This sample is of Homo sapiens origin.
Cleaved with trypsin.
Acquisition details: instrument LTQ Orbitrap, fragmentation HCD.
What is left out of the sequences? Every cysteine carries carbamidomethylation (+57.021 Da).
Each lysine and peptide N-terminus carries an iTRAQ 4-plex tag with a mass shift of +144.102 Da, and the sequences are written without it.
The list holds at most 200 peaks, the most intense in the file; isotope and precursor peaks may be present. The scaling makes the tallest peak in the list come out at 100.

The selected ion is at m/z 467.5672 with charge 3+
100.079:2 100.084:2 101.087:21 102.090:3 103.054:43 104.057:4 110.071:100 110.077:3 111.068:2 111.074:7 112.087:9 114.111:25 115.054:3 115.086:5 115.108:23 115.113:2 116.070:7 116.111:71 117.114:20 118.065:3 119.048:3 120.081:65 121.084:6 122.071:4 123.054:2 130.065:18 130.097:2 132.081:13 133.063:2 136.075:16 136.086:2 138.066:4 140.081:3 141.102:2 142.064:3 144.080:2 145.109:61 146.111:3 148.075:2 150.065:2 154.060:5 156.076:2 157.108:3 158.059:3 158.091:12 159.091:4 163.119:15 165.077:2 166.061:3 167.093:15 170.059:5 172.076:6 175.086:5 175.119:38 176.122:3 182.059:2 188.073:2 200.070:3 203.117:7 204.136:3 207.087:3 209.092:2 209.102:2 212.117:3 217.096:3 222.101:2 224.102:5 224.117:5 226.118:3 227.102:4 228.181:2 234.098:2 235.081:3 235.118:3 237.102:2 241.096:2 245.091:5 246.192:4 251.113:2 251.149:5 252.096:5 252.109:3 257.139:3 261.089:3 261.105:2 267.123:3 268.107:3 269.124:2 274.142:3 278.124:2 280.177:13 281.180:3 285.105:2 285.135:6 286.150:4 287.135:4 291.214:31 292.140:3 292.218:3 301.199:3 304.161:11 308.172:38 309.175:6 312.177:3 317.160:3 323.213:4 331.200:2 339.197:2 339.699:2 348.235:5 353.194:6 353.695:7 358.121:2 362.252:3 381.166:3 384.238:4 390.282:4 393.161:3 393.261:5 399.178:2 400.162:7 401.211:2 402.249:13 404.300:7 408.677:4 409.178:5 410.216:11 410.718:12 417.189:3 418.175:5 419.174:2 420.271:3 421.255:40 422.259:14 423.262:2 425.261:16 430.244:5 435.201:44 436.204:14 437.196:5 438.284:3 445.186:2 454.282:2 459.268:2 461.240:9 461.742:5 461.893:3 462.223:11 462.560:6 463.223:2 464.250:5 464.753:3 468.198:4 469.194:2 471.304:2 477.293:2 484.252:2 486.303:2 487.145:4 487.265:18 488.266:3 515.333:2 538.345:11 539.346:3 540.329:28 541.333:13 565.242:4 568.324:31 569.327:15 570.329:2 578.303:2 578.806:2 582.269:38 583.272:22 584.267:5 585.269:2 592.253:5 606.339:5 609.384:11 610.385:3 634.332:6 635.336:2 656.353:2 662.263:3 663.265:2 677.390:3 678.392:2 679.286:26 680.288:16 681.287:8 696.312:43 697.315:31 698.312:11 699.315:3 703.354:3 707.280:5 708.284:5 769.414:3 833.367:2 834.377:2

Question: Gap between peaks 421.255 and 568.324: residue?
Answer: gap=147.069; residue=phenylalanine (F); residue mass=147.068

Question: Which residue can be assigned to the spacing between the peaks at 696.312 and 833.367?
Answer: Measured gap 137.055 versus residue mass 137.059: a match to histidine (H).

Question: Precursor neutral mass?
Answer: From (m/z − 1.00728) × 3 we get 1399.680 Da.

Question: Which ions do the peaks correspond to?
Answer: y1+ +R 175.119, y2+ +E 304.161, y3+ +M 435.201, y4+ +F 582.269, y5+ +N 696.312, y6+ +H 833.367, y6++ 417.189, b1+ +Y 308.172, b2+ +I 421.255, b3+ +F 568.324, b4++ +H 353.194, b5++ +N 410.216, y1-H2O+ 157.108, y1-NH3+ 158.091, y2-H2O+ 286.150, y2-NH3+ 287.135, y3-NH3+ 418.175, y4-NH3+ 565.242, y5-NH3+ 679.286, y6-NH3++ 408.677, b5-H2O++ 401.211, a1+ 280.177, a2+ 393.261, a3+ 540.329, precursor-NH3+++ 461.893, int HN 252.109, int FH-CO 257.139, int ME 261.089, int FH 285.135, int NFM 393.161, int FHN 399.178, H immonium 110.071, R-NH3 immonium 112.087, F immonium 120.081, Y immonium 136.075, intact tag 145.109, reporter 114.111, reporter 115.108, reporter 115.113, reporter 116.111, reporter 117.114, H immonium M+1 111.074, F immonium M+1 121.084, intact tag M+1 146.111, y1+ M+1 176.122, a1+ M+1 281.180, b1+ M+1 309.175, y6-NH3++ M+1 409.178, b5++ M+1 410.718, y3-NH3+ M+1 419.174, b2+ M+1 422.259, b2+ M+2 423.262, y3+ M+1 436.204, a3+ M+1 541.333, b3+ M+1 569.327, b3+ M+2 570.329, y4+ M+1 583.272, y5-NH3+ M+1 680.288, y5-NH3+ M+2 681.287, y5+ M+1 697.315, y5+ M+2 698.312, y5+ M+3 699.315, y6+ M+1 834.377

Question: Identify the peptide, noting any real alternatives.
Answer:
1) YIFHNFMER (confidence 0.99)

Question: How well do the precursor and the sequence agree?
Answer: The theoretical value, m/z 467.5682, yields a relative error of -2.2 ppm.

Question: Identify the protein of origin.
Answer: Inter-alpha-trypsin inhibitor heavy chain H4 (ITIH4, Q14624), residues 538 to 546.